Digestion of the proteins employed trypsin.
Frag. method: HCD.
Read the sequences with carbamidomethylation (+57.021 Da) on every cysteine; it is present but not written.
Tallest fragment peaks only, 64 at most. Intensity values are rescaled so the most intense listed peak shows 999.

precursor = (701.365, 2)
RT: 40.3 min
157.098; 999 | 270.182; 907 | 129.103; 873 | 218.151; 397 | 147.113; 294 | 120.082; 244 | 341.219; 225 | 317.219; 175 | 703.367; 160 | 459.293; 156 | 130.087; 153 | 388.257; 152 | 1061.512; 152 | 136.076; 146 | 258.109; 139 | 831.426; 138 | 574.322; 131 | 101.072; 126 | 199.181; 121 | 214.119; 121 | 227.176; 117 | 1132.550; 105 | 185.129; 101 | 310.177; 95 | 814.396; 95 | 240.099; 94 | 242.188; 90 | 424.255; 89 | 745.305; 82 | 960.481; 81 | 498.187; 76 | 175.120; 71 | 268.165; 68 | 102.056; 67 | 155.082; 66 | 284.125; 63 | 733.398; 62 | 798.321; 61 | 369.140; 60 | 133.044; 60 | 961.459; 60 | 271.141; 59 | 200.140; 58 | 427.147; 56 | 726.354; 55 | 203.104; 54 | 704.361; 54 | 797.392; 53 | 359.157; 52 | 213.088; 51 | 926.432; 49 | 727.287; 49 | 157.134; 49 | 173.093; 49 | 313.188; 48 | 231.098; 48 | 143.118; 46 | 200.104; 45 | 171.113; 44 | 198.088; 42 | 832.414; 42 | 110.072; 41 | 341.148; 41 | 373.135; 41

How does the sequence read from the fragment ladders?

Precursor m/z = 701.365, charge = 2+, neutral mass = 1400.715 Da.

Stepping through the y ions from the C-terminus, beginning from water plus a proton (19.018):
y1 147.113: +128.095 = K
y2 218.151: +71.038 = A
y3 317.219: +99.068 = V
y4 388.257: +71.038 = A
y5 459.293: +71.036 = A
y6 574.322: +115.029 = D
y7 703.367: +129.045 = E
y8 831.426: +128.059 = Q
y10 1061.512: +230.086 = a mass that would fit E + T
y11 1132.550: +71.038 = A
Interval from the last y ion to the full peptide (MH+): 269.17 = a mass that would fit L/I + R

From the N-terminus, the b series, with one proton (1.007) as its origin:
b? 157.098: +156.091 = a mass that would fit R, or G + V
b? 270.182: +113.084 = L/I
b? 341.219: +71.037 = A

These singly charged ions give only part of the sequence: [156.091 Da]LA[230.086 Da]QEDAAVAK. Any L could be I.

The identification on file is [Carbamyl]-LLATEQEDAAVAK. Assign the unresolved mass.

156.091: [Carbamyl]-L, 156.090 by calculation
230.086: TE, 230.090 by calculation
Total: 1400.715 Da calculated, 1400.715 Da from the precursor.

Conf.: 0.99
Peak annotations:
mz,ion
147.113,y1 +K
218.151,y2 +A
317.219,y3 +V
388.257,y4 +A
459.293,y5 +A
574.322,y6 +D
703.367,y7 +E
831.426,y8 +Q
1061.512,y10 +TE
1132.550,y11 +A
157.098,b1 +[Carbamyl]-L
270.182,b2 +L
341.219,b3 +A
130.087,y1-NH3
200.140,y2-H2O
814.396,y8-NH3
424.255,b4-H2O
129.103,a1
242.188,a2
143.118,int AV-CO
155.082,int AT-H2O
157.134,int LA-CO
171.113,int AV
173.093,int AT
185.129,int LA
203.104,int TE-CO
213.088,int TE-H2O
231.098,int TE
240.099,int EQ-H2O
258.109,int EQ
313.188,int AAVA
341.148,int TEQ-H2O
359.157,int TEQ
373.135,int QED
101.072,Q immonium
102.056,E immonium